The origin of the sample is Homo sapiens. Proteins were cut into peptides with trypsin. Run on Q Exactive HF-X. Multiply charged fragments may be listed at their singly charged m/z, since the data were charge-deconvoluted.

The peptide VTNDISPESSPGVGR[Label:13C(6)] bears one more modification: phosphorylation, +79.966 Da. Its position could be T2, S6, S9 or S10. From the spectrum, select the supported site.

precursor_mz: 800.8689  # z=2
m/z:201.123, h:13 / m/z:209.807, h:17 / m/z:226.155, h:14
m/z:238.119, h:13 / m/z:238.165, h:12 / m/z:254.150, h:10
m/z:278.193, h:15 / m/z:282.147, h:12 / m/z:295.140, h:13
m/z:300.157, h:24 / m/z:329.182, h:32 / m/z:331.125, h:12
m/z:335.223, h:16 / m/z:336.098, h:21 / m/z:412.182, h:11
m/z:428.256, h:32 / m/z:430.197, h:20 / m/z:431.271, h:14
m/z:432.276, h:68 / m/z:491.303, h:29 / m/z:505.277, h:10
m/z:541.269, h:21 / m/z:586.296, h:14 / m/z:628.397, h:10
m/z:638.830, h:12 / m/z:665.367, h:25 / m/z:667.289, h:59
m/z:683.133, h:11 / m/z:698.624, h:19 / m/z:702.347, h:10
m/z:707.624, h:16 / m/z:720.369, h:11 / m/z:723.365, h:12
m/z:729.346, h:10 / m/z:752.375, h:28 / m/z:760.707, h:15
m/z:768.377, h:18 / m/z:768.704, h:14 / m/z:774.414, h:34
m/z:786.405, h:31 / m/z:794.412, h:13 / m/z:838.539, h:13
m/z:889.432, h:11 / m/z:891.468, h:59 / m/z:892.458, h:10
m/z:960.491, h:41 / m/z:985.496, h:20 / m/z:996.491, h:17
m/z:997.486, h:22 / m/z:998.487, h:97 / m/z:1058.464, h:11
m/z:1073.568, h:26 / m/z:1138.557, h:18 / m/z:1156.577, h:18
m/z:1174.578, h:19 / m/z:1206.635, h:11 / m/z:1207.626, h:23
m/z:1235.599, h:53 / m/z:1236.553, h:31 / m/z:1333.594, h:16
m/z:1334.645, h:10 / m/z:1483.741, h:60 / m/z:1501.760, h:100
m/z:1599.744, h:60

Placement on S6 fits y7 at 665.367, y8 at 794.412 and y9 at 891.468; placement on S9 does not. With the modification on S6 there is a fit to b2 at 201.123, b4 at 430.197 and y10 at 1058.464; with it on T2 there is not. Judged by y7 at 665.367, y8 at 794.412 and y9 at 891.468, the fit is to S6 and not to S10. So it is S6: VTNDIS[Phospho]PESSPGVGR[Label:13C(6)].

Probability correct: 99%
Labelled peaks: 891.468 = y9; 960.491 = y10-H3PO4; 491.303 = y5; 1073.568 = y11-H3PO4; 665.367 = y7; 430.197 = b4; 794.412 = y8; 201.123 = b2; 238.165 = y2; 1058.464 = y10; 412.182 = b4-H2O; 702.347 = y14-H3PO4(2+)